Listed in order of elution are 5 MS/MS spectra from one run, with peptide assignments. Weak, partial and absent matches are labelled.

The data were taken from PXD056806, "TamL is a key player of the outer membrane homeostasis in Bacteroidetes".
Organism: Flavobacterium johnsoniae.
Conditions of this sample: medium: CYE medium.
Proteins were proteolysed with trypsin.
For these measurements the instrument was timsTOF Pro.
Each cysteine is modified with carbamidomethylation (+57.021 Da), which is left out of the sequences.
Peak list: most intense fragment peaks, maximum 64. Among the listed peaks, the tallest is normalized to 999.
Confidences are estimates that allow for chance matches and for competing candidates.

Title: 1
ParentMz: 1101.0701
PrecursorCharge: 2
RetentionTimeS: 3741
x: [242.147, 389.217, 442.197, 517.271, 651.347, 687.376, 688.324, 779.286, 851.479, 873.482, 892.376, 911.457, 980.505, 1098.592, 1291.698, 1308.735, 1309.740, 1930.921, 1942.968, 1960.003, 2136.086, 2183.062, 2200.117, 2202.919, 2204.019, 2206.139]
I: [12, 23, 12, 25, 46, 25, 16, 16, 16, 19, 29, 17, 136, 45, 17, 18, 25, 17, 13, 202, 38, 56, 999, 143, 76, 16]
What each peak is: nothing assigned
Likeliest peptide: not identified
Some peaks fit a peptide that may have been co-isolated: GVITDSDGM(+15.99)PLPGASVAVQGGQK (2+), giving y4 389.217, y5 517.271, y7 687.376, y9 873.482, b9 892.376, y12 1098.592, y14 1308.735, y20 1930.921

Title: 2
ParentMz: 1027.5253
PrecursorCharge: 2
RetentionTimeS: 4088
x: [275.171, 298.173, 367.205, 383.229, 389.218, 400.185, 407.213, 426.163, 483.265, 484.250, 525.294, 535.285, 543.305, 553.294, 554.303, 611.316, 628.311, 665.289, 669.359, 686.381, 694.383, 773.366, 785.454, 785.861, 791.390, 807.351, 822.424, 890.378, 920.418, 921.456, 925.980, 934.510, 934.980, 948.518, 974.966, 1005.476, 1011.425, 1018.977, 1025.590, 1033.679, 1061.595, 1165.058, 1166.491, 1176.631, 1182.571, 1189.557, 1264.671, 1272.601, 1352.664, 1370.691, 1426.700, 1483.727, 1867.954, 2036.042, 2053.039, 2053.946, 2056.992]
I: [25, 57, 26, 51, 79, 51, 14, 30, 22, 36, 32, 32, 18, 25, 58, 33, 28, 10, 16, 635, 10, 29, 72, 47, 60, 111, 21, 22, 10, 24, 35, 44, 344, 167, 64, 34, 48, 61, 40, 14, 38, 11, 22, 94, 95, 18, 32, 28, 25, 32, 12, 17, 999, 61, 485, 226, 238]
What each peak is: nothing assigned
Likeliest peptide: unidentified

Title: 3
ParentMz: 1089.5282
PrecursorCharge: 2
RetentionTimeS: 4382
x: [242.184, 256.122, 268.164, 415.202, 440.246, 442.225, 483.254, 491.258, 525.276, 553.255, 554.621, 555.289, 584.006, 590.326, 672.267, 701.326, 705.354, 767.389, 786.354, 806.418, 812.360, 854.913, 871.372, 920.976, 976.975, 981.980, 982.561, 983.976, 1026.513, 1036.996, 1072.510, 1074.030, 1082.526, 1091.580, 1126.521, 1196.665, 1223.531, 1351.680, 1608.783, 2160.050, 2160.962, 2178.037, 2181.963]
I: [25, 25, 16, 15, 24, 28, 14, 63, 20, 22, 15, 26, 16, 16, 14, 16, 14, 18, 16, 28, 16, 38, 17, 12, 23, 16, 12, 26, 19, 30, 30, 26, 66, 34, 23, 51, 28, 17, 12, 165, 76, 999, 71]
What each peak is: nothing assigned
Likeliest peptide: no confident match

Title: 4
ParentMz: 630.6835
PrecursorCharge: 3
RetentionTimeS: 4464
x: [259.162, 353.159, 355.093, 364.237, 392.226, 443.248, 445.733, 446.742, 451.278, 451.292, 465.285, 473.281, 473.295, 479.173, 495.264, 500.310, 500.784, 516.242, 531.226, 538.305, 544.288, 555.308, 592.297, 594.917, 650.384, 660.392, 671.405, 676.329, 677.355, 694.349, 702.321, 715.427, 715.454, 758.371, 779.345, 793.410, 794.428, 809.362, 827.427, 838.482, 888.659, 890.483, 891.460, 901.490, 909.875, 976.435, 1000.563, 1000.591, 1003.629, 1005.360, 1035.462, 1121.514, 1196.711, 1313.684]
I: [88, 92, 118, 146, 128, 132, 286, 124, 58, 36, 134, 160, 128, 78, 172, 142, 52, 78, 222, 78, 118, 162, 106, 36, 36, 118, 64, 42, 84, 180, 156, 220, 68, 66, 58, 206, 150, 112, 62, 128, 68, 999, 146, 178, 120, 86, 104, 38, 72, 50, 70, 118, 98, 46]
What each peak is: nothing assigned
Likeliest peptide: not identified

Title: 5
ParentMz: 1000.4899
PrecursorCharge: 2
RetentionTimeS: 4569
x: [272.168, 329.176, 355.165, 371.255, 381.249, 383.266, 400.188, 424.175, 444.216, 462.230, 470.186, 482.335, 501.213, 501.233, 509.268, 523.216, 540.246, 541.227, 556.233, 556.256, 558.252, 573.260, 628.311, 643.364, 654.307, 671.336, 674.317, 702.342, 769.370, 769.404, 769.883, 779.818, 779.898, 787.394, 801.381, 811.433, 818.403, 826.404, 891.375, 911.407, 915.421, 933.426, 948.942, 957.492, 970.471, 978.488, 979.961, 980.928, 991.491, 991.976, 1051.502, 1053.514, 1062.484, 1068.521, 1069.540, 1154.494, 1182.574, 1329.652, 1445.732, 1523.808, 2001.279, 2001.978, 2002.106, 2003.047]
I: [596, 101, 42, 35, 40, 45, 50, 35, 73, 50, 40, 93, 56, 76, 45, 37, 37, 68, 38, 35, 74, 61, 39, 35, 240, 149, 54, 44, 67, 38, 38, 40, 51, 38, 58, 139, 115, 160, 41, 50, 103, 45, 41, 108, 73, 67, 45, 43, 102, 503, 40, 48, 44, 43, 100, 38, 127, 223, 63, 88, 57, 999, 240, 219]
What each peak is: nothing assigned
Likeliest peptide: not identified